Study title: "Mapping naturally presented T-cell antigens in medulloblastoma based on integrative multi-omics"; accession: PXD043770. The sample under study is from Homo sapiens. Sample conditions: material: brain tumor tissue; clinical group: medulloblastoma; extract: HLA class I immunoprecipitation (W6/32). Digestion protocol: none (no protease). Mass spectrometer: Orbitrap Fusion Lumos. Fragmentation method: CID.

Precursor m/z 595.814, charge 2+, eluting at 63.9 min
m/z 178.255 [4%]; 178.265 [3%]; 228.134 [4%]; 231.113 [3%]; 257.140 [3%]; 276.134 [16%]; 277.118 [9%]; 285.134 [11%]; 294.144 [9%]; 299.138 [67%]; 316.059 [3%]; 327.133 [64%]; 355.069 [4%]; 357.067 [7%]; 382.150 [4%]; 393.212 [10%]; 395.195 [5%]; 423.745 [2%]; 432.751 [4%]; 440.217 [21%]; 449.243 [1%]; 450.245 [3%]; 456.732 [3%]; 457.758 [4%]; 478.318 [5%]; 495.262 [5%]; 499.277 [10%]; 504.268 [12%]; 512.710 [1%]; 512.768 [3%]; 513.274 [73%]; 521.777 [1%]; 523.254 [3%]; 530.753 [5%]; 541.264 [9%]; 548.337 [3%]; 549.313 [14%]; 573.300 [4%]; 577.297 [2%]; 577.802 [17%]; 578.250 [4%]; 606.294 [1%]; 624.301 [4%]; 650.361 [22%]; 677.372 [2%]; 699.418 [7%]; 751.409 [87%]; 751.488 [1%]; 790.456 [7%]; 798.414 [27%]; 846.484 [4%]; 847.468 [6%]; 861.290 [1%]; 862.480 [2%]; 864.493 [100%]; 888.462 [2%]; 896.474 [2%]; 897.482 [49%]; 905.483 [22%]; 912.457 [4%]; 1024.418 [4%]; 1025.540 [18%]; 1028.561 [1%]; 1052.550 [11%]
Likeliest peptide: YYITTRVQF [99%]
PTMs: none
Formula: C57H83N13O15
Intensity explained: 77%
Backbone bonds with an ion: 7 of 8
Source protein: Tyrosine-protein kinase Fgr (FGR, P09769)
Organism: Homo sapiens
Order taken from the database: none
What each peak is:
228.134: int(VQ)
276.134: y2-H2O
277.118: y2-NH3
294.144: y2
299.138: a2
327.133: b2
393.212: y3
423.745: y7-H2O++
432.751: y7++
440.217: b3
449.243: b7++
504.268: b8-H2O++
513.274: b8++
523.254: b4-H2O
541.264: b4
549.313: y4
624.301: b5-H2O
650.361: y5
751.409: y6
798.414: b6
846.484: y7-H2O
847.468: y7-NH3
864.493: y7
897.482: b7
1025.540: b8